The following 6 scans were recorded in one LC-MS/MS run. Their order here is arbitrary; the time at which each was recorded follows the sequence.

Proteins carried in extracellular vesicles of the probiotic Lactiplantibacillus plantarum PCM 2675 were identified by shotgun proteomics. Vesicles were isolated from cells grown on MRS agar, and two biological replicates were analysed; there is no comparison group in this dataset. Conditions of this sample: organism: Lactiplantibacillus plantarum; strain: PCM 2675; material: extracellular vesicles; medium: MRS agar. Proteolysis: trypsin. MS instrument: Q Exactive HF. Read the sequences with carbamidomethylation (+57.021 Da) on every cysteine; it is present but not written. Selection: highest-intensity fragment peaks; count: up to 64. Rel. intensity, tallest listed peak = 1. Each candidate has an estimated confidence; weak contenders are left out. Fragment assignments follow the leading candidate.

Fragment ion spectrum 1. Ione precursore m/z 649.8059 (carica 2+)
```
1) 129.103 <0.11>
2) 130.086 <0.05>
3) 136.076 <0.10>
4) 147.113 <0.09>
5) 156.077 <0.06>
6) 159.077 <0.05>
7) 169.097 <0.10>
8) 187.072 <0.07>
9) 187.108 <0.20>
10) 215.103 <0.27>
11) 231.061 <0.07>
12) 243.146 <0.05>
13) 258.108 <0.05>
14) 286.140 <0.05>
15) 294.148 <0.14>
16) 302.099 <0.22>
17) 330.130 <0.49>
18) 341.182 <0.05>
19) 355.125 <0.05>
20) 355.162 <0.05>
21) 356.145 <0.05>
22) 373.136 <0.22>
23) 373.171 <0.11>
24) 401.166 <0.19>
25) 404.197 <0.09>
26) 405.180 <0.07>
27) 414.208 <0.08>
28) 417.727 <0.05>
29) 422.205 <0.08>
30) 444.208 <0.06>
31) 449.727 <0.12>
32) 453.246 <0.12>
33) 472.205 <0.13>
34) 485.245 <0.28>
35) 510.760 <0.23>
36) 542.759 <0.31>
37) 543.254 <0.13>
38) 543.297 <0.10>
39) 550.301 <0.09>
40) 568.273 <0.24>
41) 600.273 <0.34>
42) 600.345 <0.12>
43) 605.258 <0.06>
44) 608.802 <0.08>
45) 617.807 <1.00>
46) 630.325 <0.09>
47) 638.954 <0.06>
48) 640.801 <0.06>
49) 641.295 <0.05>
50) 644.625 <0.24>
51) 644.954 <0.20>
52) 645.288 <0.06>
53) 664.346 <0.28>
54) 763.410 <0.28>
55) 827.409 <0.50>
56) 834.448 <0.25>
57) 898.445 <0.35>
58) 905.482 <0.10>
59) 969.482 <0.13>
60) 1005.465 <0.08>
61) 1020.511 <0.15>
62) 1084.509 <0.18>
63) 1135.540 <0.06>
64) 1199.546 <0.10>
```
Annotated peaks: y1 = 147.113; y2 = 294.148; y3 = 422.205; y4 = 550.301; y5 = 664.346; y6 = 827.409; y6^2+ = 414.208; y7 = 898.445; y7^2+ = 449.727; y8 = 969.482; y8^2+ = 485.245; y9 = 1084.509; y9^2+ = 542.759; y10 = 1199.546; y10^2+ = 600.273; b2 = 215.103; b3 = 330.130; b4 = 401.166; b5 = 472.205; b9 = 1005.465; y1-H2O = 129.103; y1-NH3 = 130.086; y3-H2O = 404.197; y3-NH3 = 405.180; y5-CH4SO = 600.345; y6-CH4SO = 763.410; y7-CH4SO = 834.448; y7-CH4SO^2+ = 417.727; y8-CH4SO = 905.482; y8-CH4SO^2+ = 453.246; y9-CH4SO = 1020.511; y9-CH4SO^2+ = 510.760; y10-CH4SO = 1135.540; y10-CH4SO^2+ = 568.273; a2 = 187.108; a4 = 373.171; a5 = 444.208; precursor-CH4SO^2+ = 617.807; precursor-H2O^2+ = 640.801; precursor-NH3^2+ = 641.295; int(DA-CO) = 159.077; int(DA) = 187.072; int(DD) = 231.061; int(NK) = 243.146; int(DAA) = 258.108; int(DDA) = 302.099; int(DDAA) = 373.136; imm(Y) = 136.076
Potential peptides:
- VDDAAYNKQM[Oxidation]K | 0.99
Eluted at 24.5 min

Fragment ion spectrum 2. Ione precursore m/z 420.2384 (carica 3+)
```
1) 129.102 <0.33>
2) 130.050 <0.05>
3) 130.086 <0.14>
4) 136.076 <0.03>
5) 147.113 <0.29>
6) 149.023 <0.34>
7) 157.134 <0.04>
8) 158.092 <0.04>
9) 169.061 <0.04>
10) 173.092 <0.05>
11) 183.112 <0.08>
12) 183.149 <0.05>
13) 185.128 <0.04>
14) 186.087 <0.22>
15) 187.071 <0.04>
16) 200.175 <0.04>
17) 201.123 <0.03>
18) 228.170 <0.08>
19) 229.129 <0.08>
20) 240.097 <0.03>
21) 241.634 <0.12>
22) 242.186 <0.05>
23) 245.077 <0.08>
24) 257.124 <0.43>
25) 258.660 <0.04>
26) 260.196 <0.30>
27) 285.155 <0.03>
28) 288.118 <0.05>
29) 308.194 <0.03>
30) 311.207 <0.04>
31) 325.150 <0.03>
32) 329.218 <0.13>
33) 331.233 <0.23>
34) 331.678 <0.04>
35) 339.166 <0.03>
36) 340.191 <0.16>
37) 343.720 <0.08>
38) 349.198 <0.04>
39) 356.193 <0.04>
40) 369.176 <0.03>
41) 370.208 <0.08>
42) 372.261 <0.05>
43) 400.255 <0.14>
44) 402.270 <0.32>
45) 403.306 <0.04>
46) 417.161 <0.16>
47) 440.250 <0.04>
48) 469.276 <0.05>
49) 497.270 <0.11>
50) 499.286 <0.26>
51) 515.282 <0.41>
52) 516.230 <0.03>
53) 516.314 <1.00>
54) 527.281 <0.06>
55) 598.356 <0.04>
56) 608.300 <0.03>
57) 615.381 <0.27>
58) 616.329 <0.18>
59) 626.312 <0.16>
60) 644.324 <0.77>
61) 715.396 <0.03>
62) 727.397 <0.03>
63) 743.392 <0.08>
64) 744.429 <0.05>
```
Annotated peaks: y1 = 147.113; y2 = 260.196; y3 = 331.233; y4 = 402.270; y5 = 516.314; y5^2+ = 258.660; y6 = 615.381; y6^2+ = 308.194; y7 = 744.429; b2 = 228.170; b3 = 329.218; b4 = 400.255; b5 = 515.282; b6 = 644.324; b7 = 743.392; y1-H2O = 129.102; y1-NH3 = 130.086; y2-H2O = 242.186; y5-NH3 = 499.286; y6-NH3 = 598.356; y7-NH3 = 727.397; b3-H2O = 311.207; b5-H2O = 497.270; b6-H2O = 626.312; a2 = 200.175; a4 = 372.261; a6 = 616.329; a7 = 715.396; int(AI-CO) = 157.134; int(NA-CO) = 158.092; int(TA) = 173.092; int(VT-H2O) = 183.112; int(AI) = 185.128; int(NA) = 186.087; int(AD) = 187.071; int(VT) = 201.123; int(DE) = 245.077; int(NAA) = 257.124; int(VNA) = 285.155; int(TAD) = 288.118; int(VNAA) = 356.193; int(NAAI) = 370.208; int(TADE) = 417.161
Potential peptides:
- KVTADEVNAAIK | 0.99
Eluted at 34.7 min

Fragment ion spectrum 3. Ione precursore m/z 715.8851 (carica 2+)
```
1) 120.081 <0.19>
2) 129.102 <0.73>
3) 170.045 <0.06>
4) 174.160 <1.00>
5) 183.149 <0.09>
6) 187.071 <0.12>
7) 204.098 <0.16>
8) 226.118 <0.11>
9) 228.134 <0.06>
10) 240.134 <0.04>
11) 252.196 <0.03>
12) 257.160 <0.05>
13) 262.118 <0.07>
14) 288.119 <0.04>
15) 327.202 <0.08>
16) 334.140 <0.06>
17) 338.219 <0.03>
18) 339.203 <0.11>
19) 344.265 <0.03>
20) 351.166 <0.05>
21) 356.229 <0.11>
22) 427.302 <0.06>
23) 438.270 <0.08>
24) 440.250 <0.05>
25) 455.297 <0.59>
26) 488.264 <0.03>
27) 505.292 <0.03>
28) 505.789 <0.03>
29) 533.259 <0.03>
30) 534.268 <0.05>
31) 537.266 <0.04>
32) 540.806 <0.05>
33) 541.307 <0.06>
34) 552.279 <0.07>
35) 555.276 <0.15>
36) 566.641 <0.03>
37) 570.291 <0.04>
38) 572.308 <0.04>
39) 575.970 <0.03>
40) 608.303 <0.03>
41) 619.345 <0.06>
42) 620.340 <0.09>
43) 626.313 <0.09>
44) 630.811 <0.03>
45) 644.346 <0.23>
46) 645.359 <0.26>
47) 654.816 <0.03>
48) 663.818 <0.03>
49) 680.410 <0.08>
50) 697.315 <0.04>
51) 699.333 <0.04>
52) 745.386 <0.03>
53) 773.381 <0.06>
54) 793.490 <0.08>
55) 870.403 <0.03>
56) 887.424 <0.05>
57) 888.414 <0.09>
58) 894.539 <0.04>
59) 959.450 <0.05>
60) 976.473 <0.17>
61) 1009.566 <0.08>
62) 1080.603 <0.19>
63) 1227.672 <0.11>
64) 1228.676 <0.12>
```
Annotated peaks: y2 = 204.098; y3 = 351.166; y9 = 976.473; b2 = 257.160; b3 = 356.229; b4 = 455.297; b6 = 680.410; b7 = 793.490; b8 = 894.539; b9 = 1009.566; b9^2+ = 505.292; b10 = 1080.603; b10^2+ = 540.806; b11 = 1227.672; y2-NH3 = 187.071; y3-NH3 = 334.140; y9-NH3 = 959.450; b2-NH3 = 240.134; b3-H2O = 338.219; b3-NH3 = 339.203; b4-NH3 = 438.270; a4 = 427.302; int(TDA) = 288.119; int(QVV) = 327.202; int(PQLT) = 440.250; int(PQLTD) = 555.276; int(PQLTDA) = 626.313; imm(F) = 120.081; b9^2+ isotope = 505.789; b10^2+ isotope = 541.307; b11 isotope = 1228.676
Potential peptides:
- KQVVPQLTDAFNA | 0.99
Eluted at 57.4 min

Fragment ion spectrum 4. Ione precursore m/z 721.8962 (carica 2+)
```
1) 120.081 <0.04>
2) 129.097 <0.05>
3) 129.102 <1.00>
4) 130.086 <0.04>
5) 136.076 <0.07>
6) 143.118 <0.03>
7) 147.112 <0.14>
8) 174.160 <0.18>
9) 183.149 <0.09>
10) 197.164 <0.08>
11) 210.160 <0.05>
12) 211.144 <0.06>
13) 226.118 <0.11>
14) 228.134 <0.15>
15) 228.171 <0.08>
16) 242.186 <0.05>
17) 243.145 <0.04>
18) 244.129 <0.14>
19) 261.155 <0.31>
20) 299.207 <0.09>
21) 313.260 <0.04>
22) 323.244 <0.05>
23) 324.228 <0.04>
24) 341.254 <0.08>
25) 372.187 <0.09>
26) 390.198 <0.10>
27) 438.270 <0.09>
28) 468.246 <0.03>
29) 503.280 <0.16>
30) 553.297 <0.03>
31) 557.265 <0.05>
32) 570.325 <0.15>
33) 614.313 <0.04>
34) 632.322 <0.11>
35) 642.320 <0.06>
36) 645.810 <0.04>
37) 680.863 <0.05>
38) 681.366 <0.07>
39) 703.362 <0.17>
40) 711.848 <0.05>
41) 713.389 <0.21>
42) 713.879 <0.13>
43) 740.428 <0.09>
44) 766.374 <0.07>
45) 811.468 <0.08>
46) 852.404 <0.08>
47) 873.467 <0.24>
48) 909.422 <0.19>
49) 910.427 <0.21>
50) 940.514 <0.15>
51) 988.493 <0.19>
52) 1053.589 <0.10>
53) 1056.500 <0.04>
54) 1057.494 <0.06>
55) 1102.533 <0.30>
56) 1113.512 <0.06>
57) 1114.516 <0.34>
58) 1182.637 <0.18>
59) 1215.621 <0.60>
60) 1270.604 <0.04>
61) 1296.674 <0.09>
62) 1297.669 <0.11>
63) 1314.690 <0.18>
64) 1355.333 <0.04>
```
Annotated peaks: y1 = 147.112; y2 = 261.155; y3 = 390.198; y4 = 503.280; y5 = 632.322; y6 = 703.362; y8 = 873.467; y9 = 988.493; y10 = 1102.533; y11 = 1215.621; y12 = 1314.690; b2 = 228.171; b3 = 341.254; b5 = 570.325; b7 = 740.428; b8 = 811.468; b9 = 940.514; b10 = 1053.589; b11 = 1182.637; b12 = 1296.674; y1-H2O = 129.102; y1-NH3 = 130.086; y2-H2O = 243.145; y2-NH3 = 244.129; y3-H2O = 372.187; y5-H2O = 614.313; y12-NH3 = 1297.669; b2-H2O = 210.160; b2-NH3 = 211.144; b3-H2O = 323.244; b3-NH3 = 324.228; b4-NH3 = 438.270; b5-NH3 = 553.297; a3 = 313.260; precursor-NH3^2+ = 713.389; int(LN) = 228.134
Potential peptides:
- KVLNDGLAELENK | 0.99
Eluted at 43.9 min

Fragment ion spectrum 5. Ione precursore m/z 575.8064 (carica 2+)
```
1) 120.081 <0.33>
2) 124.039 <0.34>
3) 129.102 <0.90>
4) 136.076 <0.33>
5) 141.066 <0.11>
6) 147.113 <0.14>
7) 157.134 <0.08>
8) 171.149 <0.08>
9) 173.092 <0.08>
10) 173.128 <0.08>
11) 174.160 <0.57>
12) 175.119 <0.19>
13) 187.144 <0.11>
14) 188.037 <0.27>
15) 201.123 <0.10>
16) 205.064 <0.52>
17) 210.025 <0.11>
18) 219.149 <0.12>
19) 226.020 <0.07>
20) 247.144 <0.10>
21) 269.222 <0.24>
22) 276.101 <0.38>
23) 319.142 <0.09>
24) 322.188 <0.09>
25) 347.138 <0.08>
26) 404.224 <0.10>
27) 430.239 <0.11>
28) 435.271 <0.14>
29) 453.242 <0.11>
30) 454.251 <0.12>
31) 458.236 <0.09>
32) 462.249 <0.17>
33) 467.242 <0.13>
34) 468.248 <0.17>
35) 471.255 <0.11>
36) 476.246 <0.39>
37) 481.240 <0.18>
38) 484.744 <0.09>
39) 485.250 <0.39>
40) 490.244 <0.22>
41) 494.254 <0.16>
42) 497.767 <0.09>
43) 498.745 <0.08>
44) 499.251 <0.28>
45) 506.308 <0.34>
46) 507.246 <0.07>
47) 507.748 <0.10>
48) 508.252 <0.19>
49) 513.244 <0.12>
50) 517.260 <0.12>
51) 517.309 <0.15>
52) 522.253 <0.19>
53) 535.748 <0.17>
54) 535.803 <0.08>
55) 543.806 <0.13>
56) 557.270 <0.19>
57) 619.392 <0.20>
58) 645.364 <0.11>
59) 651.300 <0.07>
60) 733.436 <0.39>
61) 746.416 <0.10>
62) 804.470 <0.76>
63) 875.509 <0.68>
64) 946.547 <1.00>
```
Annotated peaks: y1 = 175.119; y2 = 322.188; y3 = 435.271; y4 = 506.308; y5 = 619.392; y6 = 733.436; y7 = 804.470; y8 = 875.509; y9 = 946.547; b2 = 205.064; b3 = 276.101; b4 = 347.138; b2-CH4SO = 141.066; a4 = 319.142; precursor-CH4SO^2+ = 543.806; imm(F) = 120.081
Potential peptides:
- GM[Oxidation]AAANIALFR | 0.99
Eluted at 51.9 min

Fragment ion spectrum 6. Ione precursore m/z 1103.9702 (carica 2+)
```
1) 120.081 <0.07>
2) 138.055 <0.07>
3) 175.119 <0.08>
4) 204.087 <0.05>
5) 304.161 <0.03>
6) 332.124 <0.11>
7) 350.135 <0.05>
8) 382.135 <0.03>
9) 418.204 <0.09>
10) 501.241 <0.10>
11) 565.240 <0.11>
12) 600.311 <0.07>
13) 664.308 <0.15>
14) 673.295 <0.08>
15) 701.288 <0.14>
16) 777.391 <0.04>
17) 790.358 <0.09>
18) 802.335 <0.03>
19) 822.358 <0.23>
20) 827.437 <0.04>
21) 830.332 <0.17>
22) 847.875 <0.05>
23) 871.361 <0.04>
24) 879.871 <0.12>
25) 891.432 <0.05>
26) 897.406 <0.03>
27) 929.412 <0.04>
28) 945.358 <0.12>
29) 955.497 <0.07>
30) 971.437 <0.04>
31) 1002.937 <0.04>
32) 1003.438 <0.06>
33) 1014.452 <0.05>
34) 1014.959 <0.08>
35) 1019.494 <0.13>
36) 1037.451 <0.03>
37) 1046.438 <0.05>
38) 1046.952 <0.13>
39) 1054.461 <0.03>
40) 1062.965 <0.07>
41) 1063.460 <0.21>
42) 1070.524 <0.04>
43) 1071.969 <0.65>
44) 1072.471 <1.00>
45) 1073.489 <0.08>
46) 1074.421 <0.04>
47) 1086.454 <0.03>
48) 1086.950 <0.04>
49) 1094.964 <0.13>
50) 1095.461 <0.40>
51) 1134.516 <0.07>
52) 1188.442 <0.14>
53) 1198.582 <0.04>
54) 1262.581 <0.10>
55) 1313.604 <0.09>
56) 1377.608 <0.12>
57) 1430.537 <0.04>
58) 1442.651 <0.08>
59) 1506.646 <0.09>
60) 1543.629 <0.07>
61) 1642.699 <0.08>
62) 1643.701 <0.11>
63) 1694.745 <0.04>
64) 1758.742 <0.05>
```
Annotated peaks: y1 = 175.119; y2 = 304.161; y3 = 418.204; y4 = 565.240; y5 = 664.308; y6 = 777.391; y7 = 891.432; y8 = 1019.494; y9 = 1134.516; y10 = 1262.581; y11 = 1377.608; y12 = 1506.646; y13 = 1643.701; y13^2+ = 822.358; y14 = 1758.742; y14^2+ = 879.871; y15^2+ = 929.412; y16^2+ = 1002.937; b3 = 350.135; b6 = 701.288; b7 = 830.332; b8 = 945.358; b10 = 1188.442; b12 = 1430.537; b13 = 1543.629; b14 = 1642.699; y4-CH4SO = 501.241; y5-CH4SO = 600.311; y7-CH4SO = 827.437; y8-CH4SO = 955.497; y9-CH4SO = 1070.524; y10-CH4SO = 1198.582; y11-CH4SO = 1313.604; y12-CH4SO = 1442.651; y13-CH4SO^2+ = 790.358; y14-CH4SO = 1694.745; y14-CH4SO^2+ = 847.875; y14-NH3^2+ = 871.361; y15-CH4SO^2+ = 897.406; y17-H2O^2+ = 1037.451; b3-H2O = 332.124; a6 = 673.295; a7 = 802.335; precursor-CH4SO^2+ = 1071.969; precursor-H2O^2+ = 1094.964; precursor-NH3^2+ = 1095.461; int(DHE) = 382.135; imm(F) = 120.081; y16^2+ isotope = 1003.438; precursor-CH4SO^2+ isotope = 1072.471
Potential peptides:
- DSFVDHEDQDQNIVM[Oxidation]NER | 0.99
Eluted at 45.3 min